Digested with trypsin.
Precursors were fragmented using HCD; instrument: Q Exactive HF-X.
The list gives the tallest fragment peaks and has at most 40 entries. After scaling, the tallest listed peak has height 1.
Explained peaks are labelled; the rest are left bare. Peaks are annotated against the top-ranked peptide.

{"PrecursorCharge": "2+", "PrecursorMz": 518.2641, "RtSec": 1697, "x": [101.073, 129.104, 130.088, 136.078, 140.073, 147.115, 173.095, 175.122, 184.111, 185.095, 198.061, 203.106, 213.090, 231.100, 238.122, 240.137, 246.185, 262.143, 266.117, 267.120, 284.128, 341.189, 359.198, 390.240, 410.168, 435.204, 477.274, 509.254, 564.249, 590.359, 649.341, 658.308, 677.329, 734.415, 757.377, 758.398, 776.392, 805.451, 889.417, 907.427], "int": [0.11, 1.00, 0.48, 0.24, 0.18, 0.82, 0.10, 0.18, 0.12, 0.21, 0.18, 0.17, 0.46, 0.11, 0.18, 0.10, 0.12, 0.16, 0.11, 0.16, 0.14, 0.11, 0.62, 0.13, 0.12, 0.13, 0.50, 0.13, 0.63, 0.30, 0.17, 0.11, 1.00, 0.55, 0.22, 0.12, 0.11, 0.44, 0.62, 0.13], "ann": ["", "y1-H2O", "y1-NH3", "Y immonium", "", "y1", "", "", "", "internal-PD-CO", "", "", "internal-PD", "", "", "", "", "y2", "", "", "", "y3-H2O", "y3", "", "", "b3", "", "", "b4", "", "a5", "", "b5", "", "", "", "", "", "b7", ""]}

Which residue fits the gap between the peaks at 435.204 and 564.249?
Gap of 129.045 observed, consistent with residue mass 129.043 for glutamate (E).

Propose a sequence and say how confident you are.
YRDELPDK - 0.90
Further peaks fit a co-eluting peptide: ETAGSISSGVK [z=2] - b2 231.100, y2 246.185, y4 390.240, y5 477.274, y6 590.359, y8 734.415, y9 805.451